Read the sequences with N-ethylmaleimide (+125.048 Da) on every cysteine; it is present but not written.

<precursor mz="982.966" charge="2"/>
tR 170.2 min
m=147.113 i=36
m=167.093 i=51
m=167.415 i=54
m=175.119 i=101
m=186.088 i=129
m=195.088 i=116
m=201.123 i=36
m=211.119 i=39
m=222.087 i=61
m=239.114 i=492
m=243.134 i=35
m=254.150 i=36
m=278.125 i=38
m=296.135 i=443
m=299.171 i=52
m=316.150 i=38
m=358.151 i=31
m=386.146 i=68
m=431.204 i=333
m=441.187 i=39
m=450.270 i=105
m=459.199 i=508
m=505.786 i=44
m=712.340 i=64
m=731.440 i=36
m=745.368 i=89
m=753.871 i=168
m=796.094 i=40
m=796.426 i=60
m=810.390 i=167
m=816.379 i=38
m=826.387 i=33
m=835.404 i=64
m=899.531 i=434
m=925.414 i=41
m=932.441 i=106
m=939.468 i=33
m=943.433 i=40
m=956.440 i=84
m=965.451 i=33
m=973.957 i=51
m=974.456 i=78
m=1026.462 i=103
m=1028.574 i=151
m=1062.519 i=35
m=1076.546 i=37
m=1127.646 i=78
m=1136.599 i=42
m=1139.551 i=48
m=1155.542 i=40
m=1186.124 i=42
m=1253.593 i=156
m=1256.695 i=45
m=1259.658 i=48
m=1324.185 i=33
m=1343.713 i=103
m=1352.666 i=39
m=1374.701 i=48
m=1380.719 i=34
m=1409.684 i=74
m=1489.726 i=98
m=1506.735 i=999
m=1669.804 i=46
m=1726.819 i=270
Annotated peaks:
175.119,y1 +R
810.390,y6
925.414,y7 +D
1026.462,y8 +T
1139.551,y9 +I
1253.593,y10 +N
1352.666,y11 +V
1409.684,y12 +G
1506.735,y13 +P
753.871,y13++
1669.804,y14 +Y
835.404,y14++
1726.819,y15 +G
932.441,y16++ +H
239.114,b2 +TH
296.135,b3 +G
459.199,b4 +Y
712.340,b7 +PGV
826.387,b8 +N
939.468,b9 +I
1155.542,b11 +TD
431.204,y3-NH3
278.125,b3-H2O
441.187,b4-H2O
211.119,a2
973.957,prec-H2O++
974.456,prec-NH3++
167.093,internal HG-CO
195.088,internal HG
254.150,internal PGV
358.151,internal HGY
Ranking:
1. THGYPGVNITDFTNSWR: 0.99
PTMs: none; Calculated monoisotopic mass: 1963.9177 Da; Matched intensity: 68%; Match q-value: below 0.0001; Protein match: Karst, isoform E (kst, A8JNJ6); Measured neutral mass: 1963.917 Da

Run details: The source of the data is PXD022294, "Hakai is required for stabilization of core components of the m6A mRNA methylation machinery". The sample is from Drosophila melanogaster. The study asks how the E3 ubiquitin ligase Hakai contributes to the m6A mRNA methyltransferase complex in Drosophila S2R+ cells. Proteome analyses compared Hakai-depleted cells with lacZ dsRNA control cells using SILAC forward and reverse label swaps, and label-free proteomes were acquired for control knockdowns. Sample conditions: strain: S2R+; material: cells; genotype: control knockdown (lacZ dsRNA). Proteolytic enzyme: trypsin. Setup: Q Exactive Plus, HCD.